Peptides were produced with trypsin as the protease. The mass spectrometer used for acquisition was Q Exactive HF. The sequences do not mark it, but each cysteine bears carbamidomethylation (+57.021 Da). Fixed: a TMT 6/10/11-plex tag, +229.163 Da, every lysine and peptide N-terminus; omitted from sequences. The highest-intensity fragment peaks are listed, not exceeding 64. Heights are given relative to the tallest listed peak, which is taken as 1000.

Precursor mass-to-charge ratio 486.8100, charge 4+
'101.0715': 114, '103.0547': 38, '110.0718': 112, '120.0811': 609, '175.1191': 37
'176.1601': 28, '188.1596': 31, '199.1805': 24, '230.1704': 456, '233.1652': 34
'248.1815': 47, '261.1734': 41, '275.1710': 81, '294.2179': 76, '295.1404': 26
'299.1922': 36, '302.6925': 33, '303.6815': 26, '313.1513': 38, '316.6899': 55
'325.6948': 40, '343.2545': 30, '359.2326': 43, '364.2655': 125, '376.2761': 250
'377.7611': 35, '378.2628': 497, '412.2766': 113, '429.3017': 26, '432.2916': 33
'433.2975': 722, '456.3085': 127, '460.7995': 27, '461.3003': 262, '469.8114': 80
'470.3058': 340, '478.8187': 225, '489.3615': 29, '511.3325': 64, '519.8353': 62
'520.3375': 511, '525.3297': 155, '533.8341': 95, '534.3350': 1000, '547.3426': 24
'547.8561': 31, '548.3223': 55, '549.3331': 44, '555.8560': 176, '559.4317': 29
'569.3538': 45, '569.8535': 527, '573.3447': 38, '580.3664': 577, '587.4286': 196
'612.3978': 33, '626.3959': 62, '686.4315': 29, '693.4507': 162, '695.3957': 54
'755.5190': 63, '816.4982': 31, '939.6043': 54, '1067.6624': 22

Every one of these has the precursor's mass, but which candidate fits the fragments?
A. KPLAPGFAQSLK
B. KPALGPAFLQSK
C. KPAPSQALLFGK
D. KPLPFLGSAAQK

The peptide is KPAPSQALLFGK (C). In terms of matched b and y ions, the counts are 4 for A, 5 for B, 14 for C and 3 for D.

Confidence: 90%
Fragment matches:
  534.3350 b6^2
  433.2975 y2
  120.0811 immonium F
  580.3664 y3
  569.8535 b7^2
  378.2628 b3^2
  230.1704 cleaved tag
  470.3058 b5^2
  461.3003 b5-18^2
  376.2761 y1
  587.4286 b1
  693.4507 y4
  525.3297 b6-18^2
  101.0715 immonium Q
  294.2179 b1^2
  755.5190 b3
  626.3959 b8^2
  939.6043 b5
  313.1513 internal-PSQ
  559.4317 a1
  295.1404 internal-PSQ-18
  1067.6624 b6